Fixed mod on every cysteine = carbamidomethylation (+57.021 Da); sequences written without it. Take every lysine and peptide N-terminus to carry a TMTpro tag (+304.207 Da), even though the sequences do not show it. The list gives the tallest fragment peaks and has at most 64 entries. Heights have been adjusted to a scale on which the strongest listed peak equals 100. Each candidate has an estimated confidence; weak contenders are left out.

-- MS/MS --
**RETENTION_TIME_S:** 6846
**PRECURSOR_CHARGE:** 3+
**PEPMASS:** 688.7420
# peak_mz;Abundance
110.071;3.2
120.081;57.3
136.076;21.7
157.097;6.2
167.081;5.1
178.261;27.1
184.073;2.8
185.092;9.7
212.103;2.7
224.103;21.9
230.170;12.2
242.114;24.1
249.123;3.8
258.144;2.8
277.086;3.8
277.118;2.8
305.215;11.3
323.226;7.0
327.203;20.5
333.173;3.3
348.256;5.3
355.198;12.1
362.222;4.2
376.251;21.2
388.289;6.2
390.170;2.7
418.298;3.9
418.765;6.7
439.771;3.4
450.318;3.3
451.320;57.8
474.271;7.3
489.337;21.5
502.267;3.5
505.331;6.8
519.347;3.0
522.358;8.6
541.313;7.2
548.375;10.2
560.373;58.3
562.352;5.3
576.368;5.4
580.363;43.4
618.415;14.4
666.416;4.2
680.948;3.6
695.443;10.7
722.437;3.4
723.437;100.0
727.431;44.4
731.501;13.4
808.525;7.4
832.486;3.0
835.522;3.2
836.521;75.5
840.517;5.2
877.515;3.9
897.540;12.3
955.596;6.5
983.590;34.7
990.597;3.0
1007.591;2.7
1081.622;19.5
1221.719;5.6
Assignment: AIAYLFPSGLFEK
Confidence: confident, 99%
Runners-up: none found
Chemical formula: C88[13C]14H156N16[15N]4O24
Calculated monoisotopic mass: 2063.1952 Da
Error: +4.3 ppm
Bonds covered: 11 of 12
Protein match: Small ribosomal subunit protein uS9m (Mrps9, Q9D7N3)
Residues the ladder does not order: P7-S8
Ions assigned:
ion	m/z
immonium F	120.081
immonium Y	136.076
PS-CO internal	157.097
PS-H2O internal	167.081
PS internal	185.092
PSG-H2O internal	224.103
PSG internal	242.114
FE-CO internal	249.123
SGL internal	258.144
FE internal	277.118
tag ion	305.215
a1	348.256
PSGL internal	355.198
b1	376.251
y1	451.320
b2	489.337
PSGLF internal	502.267
y7^2+	541.313
b3	560.373
y2-H2O	562.352
y2	580.363
a4	695.443
b4	723.437
y3	727.431
a5	808.525
b5	836.521
y4	840.517
y5	897.540
a6	955.596
b6	983.590
y7	1081.622

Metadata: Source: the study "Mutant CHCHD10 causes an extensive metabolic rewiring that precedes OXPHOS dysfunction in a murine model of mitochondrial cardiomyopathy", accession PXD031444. Species of origin: Mus musculus. The study asks how mutant CHCHD10 drives metabolic rewiring and the mitochondrial integrated stress response in the heart before bioenergetic failure. Heart tissue from CHCHD10 knock-in mutant mice and wild-type controls was profiled by proteomics. Recorded for this sample: material: heart. The protein sample was treated with trypsin for digestion. For these measurements the instrument was Orbitrap Fusion Lumos and fragmentation was done by HCD.